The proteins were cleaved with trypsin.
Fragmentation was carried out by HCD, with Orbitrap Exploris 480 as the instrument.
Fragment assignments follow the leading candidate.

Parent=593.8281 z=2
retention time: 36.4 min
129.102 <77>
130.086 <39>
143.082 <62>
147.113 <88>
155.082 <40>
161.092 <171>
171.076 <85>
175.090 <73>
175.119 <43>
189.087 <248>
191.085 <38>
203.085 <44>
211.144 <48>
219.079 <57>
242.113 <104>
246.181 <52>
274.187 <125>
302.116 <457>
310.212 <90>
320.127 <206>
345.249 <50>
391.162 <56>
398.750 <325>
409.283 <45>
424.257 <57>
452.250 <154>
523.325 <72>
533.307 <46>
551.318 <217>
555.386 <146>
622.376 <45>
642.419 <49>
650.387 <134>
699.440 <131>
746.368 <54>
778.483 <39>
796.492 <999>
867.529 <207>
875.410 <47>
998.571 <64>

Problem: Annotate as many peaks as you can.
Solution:
  147.113 y1
  246.181 y2
  345.249 y3
  555.386 y5
  642.419 y6
  699.440 y7
  796.492 y8
  398.750 y8(2+)
  867.529 y9
  998.571 y10
  189.087 b2
  320.127 b3
  391.162 b4
  129.102 y1-H2O
  130.086 y1-NH3
  778.483 y8-H2O
  171.076 b2-H2O
  302.116 b3-H2O
  161.092 a2
  155.082 int. PG
  175.090 int. MA-CO
  191.085 int. SM-CO
  203.085 int. MA
  211.144 int. PI
  219.079 int. SM
  242.113 int. PGS
  310.212 int. PIV
  409.283 int. PIVV
  452.250 int. PGSPI
  551.318 int. PGSPIV

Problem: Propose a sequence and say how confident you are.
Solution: TSMAPGSPIVVK (0.99)

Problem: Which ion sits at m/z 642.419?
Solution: m/z 642.419 corresponds to y6, i.e. the last 6 residues (SPIVVK), charge 1+.